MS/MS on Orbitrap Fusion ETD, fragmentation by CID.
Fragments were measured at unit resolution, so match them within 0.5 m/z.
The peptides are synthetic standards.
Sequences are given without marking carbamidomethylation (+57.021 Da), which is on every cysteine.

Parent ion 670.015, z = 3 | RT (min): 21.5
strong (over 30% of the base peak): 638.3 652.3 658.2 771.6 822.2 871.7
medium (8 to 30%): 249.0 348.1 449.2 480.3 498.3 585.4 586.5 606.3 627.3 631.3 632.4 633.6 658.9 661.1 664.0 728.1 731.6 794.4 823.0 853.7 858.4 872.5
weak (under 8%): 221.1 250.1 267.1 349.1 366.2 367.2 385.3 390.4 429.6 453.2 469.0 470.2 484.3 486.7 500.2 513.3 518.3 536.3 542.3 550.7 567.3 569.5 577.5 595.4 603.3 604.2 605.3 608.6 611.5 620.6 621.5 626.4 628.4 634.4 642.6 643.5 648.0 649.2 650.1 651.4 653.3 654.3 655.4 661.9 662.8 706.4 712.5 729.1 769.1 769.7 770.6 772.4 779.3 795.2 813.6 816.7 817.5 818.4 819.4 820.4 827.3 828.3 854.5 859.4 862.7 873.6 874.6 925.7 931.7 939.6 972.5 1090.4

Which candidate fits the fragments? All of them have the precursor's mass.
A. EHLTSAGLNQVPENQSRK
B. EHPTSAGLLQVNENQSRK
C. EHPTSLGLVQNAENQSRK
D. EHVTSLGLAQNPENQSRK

D fits best.

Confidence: probable, 90%
Marked peaks: 249.0 = b2-H2O+; 267.1 = b2+; 348.1 = b3-H2O+; 366.2 = b3+; 390.4 = y3+; 449.2 = b4-H2O+; 518.3 = y4+; 586.5 = y10++; 627.3 = y17+++; 664.0 = precursor-H2O+++; 728.1 = y13++; 771.6 = y14++; 822.2 = y15++; 853.7 = b16++; 858.4 = y7+; 859.4 = y7+ M+1; 871.7 = y16++; 972.5 = y8+